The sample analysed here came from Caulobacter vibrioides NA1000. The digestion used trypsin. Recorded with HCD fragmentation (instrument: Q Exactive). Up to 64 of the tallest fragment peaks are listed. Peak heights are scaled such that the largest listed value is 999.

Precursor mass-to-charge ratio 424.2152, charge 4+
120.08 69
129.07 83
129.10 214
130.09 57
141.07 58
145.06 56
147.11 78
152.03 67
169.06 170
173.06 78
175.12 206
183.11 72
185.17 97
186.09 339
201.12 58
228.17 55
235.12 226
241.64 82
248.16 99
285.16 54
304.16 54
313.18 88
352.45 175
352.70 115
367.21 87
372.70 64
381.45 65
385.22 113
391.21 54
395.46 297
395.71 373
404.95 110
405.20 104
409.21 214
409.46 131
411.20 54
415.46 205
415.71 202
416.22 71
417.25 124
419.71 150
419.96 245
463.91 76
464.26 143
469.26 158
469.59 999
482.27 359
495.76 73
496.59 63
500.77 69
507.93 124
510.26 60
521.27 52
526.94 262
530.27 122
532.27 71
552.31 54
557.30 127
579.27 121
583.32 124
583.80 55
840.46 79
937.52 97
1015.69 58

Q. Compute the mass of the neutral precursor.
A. First m/z − 1.00728, then × 4: 1692.832 Da.

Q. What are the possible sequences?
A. DGDHRLSRPQDLER
Estimated probability: 99%

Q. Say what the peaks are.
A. 469.59 y11+++ | 395.71 y13++++ isotope | 395.46 y13++++ | 526.94 y13+++ | 419.96 precursor-NH3++++ | 175.12 y1 | 352.45 y11++++ | 419.71 precursor-H2O++++ | 557.30 y9++ | 507.93 y12+++ | 417.25 y3 | 352.70 y11++++ isotope | 173.06 b2 | 532.27 y4 | 500.77 y8++ | 145.06 a2 | 304.16 y2